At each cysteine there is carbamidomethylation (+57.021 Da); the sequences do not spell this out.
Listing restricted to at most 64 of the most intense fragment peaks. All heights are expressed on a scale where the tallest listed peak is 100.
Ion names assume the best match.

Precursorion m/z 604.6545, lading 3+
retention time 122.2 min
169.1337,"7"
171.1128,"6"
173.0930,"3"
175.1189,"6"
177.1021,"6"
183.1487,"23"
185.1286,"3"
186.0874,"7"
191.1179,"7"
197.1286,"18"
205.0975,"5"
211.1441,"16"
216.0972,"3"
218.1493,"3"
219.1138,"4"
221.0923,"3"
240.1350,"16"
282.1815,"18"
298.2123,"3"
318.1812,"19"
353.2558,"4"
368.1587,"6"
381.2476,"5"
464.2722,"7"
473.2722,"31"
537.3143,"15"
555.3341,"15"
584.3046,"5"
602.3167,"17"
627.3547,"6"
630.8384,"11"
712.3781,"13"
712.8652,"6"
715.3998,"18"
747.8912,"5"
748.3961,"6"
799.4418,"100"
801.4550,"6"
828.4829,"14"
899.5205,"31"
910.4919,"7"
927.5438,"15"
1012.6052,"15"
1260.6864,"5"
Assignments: 175.1189 = y1+ +R | 799.4418 = y7+ | 927.5438 = y8+ +K | 464.2722 = y8++ | 630.8384 = y11++ +GFE | 747.8912 = y13++ +AY | 171.1128 = b2+ +GI | 318.1812 = b3+ +F | 368.1587 = int YGF | 748.3961 = y13++ iso1
Possible identities:
1) GIFAYGFEKPSAIQQR (high)
Monoisotopic mass: 1810.9366 Da
Error: +2.8 ppm
Stretches of unproven order: G1-I2, A4-Y5, G6-E8, P10-Q15

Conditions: Biomass on GFF filters; SDS extraction with 95 °C heating, reduction, alkylation, trypsin digestion; 2 µg injected on UltiMate 3000 RSLCnano with online two-dimensional active modulation, Orbitrap Fusion DDA, 240 min; some runs repeated with high AGC target. The sample: organism: marine phytoplankton community (marine metagenome); material: seawater particulate biomass on GFF filter; setting: coastal Antarctic surface ocean, shipboard incubation; treatment: unamended control. Digestion enzyme: trypsin. Data were collected on Orbitrap Fusion.